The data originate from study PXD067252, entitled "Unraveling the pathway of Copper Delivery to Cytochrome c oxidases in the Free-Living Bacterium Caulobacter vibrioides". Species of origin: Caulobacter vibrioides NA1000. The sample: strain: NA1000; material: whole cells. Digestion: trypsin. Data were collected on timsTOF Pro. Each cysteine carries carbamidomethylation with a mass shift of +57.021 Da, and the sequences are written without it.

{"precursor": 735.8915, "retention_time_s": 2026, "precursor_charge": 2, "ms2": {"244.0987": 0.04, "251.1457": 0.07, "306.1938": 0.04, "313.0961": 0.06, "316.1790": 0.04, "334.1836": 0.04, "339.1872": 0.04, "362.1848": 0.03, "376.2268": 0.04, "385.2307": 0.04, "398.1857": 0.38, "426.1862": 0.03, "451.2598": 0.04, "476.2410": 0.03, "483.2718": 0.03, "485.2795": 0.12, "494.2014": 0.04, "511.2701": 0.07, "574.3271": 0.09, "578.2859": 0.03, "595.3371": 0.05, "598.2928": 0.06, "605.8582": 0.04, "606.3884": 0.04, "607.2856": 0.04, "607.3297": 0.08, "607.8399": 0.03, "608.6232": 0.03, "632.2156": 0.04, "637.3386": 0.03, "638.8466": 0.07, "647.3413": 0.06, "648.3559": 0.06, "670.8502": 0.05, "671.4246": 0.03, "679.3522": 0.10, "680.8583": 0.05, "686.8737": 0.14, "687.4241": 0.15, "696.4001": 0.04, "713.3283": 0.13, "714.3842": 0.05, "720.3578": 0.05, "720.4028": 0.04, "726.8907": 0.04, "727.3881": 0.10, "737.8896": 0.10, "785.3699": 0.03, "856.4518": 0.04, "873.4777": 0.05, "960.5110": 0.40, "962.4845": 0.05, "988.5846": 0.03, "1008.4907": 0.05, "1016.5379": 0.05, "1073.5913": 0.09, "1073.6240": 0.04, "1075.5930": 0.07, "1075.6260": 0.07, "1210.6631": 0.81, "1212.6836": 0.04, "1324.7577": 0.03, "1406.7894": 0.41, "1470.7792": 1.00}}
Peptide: LM(ox)HISDALATLNR - high
Chemical formula: C62H107N19O20S; Theoretical neutral mass: 1469.7660 Da; Error: +1.6 ppm; Bonds covered: 8 of 12; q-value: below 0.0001; Protein: UPF0246 protein CCNA_03496 (CCNA_03496, B8H5B6); Protein's organism: Caulobacter vibrioides; Residues whose order the peaks leave open: A9-R13
Assigned peaks: b3 398.1857 | a4 483.2718 | y4-H2O 485.2795 | b4 511.2701 | y5 574.3271 | b5 598.2928 | y12++ 679.3522 | y6 687.4241 | b6 713.3283 | precursor-H2O++ 726.8907 | precursor-NH3++ 727.3881 | y8-NH3 856.4518 | y8 873.4777 | y9 960.5110 | y10 1073.5913 | y11 1210.6631 | precursor 1470.7792